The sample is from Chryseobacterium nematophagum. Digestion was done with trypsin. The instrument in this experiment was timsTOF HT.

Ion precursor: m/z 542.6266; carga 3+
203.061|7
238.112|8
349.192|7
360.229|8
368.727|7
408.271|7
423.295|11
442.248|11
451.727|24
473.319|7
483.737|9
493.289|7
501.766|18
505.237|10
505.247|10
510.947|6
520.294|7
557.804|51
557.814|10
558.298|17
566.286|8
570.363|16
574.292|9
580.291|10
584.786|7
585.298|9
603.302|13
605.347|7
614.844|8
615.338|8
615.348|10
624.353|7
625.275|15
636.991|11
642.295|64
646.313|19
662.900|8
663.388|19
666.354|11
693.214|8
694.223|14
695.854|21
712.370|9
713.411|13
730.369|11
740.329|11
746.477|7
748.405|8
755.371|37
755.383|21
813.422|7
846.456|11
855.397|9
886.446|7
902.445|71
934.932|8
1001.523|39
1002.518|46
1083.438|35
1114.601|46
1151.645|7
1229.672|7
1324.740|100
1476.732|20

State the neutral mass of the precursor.
1624.858 Da, obtained as 3 × (m/z − 1.00728).

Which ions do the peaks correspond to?
505.237 (y5), 642.295 (y6), 755.383 (y7), 902.445 (y8), 451.727 (y8^2), 1001.523 (y9), 1114.601 (y10), 557.804 (y10^2), 1324.740 (y12), 442.248 (y12^3), 625.275 (y6-NH3), 605.347 (y11-H2O^2), 360.229 (IVF internal), 423.295 (VPLI internal), 570.363 (PLIVF internal), 1002.518 (y9+i)

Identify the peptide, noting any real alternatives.
SDVPLIVFLHGSGER (prob. 99%)